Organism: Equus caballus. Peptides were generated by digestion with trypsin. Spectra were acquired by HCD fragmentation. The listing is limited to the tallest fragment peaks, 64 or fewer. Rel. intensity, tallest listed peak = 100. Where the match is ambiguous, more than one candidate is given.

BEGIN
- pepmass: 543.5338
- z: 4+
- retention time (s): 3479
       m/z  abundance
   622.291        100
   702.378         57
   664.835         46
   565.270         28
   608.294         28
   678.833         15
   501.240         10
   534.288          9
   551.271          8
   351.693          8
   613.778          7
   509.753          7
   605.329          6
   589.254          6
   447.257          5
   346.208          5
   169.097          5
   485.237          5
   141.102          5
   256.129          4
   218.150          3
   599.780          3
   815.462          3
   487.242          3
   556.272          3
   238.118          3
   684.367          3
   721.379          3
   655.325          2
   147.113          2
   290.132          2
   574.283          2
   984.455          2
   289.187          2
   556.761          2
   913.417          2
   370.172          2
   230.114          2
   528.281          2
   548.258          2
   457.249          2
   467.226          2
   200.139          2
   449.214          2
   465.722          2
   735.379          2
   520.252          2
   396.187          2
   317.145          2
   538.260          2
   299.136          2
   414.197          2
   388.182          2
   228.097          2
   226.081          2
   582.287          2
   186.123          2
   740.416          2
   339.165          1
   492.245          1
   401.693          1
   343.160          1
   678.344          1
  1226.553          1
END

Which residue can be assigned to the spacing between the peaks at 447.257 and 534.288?
A gap of 87.031 fits serine (S), residue mass 87.032.

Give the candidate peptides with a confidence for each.
MWRDGRGAAQNIIPASTGAAK (0.99)

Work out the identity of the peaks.
b11^2: 622.291
y8: 702.378
b10^2: 565.270
b12^2: 678.833
b9^2: 501.240
y6: 534.288
y8^2: 351.693
b11-17^2: 613.778
y7: 605.329
b4: 589.254
y5: 447.257
y4: 346.208
int PA: 169.097
int PASTGA: 485.237
int PA-28: 141.102
int PAS: 256.129
y2: 218.150
y9: 815.462
int PAS-18: 238.118
y8-18: 684.367
y1: 147.113
a2: 290.132
b9-17: 984.455
y3: 289.187
b10-17^2: 556.761
b8-17: 913.417
int TGA: 230.114
y2-18: 200.139
b8^2: 465.722
b13^2: 735.379
int ASTG: 317.145
int PASTG: 414.197
b6^2: 401.693
b11-17: 1226.553

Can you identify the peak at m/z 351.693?
The annotation at m/z 351.693 is y8^2, which stands for the last 8 residues (PASTGAAK), charge 2+.